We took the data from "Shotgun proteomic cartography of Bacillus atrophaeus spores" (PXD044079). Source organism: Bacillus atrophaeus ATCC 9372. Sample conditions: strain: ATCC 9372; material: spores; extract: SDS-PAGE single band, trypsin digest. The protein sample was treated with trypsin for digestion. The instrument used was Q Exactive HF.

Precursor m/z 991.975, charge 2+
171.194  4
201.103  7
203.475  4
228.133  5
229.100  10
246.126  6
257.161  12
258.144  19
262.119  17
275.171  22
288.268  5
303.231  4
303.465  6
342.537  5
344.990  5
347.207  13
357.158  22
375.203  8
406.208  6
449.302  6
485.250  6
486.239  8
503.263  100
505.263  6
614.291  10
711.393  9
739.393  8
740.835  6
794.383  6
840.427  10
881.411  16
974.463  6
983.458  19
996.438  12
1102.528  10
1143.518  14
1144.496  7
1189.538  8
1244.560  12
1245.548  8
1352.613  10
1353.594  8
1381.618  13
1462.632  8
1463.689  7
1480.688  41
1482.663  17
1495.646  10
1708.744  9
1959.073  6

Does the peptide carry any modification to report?
No modification to report.

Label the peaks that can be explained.
275.171 [y2]; 406.208 [y3]; 503.263 [y4]; 794.383 [y6]; 881.411 [y7]; 996.438 [y8]; 1143.518 [y9]; 1244.560 [y10]; 1381.618 [y11]; 1495.646 [y12]; 262.119 [b3]; 375.203 [b4]; 739.393 [b7]; 840.427 [b8]; 1102.528 [b10]; 1352.613 [b12]; 1480.688 [b13]; 740.835 [b13(2+)]; 257.161 [y2-18]; 258.144 [y2-17]; 486.239 [y4-17]; 614.291 [y5-17]; 485.250 [b9-18(2+)]; 347.207 [a4]; 711.393 [a7]; 983.458 [p-17(2+)]; 201.103 [internal-PM-28]; 228.133 [internal-LN]; 229.100 [internal-PM]; 357.158 [internal-QPM]

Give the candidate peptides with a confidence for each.
GFGILNHTFDSYQPMQK
Probability: 99%
Close rivals: none found

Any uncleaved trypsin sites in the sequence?
No missed sites.

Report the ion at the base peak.
At m/z 503.263 the ion is y4, which denotes the last 4 residues (PMQK), charge 1+.

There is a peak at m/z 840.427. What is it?
The ion observed at m/z 840.427 is b8. It represents the first 8 residues (GFGILNHT), charge 1+.